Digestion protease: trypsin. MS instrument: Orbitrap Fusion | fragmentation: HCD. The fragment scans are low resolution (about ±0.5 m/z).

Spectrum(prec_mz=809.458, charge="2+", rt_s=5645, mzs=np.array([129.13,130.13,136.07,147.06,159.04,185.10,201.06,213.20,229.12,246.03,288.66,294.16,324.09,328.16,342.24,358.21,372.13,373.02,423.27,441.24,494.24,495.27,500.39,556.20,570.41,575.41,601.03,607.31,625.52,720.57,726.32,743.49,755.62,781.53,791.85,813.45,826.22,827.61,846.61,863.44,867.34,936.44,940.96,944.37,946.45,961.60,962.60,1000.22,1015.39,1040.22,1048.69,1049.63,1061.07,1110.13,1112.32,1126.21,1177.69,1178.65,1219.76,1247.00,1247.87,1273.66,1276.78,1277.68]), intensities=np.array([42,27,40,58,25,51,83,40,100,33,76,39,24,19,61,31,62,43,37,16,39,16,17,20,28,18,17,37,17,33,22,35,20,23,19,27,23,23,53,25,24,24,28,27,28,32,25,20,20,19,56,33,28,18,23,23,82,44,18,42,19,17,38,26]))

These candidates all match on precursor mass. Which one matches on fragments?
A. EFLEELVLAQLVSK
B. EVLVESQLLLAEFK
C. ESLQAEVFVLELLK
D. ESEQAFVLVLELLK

B, peptide EVLVESQLLLAEFK. Matched fragment ions of the b and y series: 1 for A, 14 for B, 2 for C and 4 for D.

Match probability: 99%
Fragment matches:
- 229.12: b2
- 201.06: a2
- 1177.69: y10
- 342.24: b3
- 147.06: y1
- 1048.69: y9
- 1178.65: y10 M+1
- 129.13: y1-H2O
- 294.16: y2
- 494.24: y4
- 1276.78: y11
- 607.31: y5
- 423.27: y3
- 720.57: y6
- 1049.63: y9 M+1
- 961.60: y8
- 570.41: b5
- 1277.68: y11 M+1
- 441.24: b4
- 495.27: y4 M+1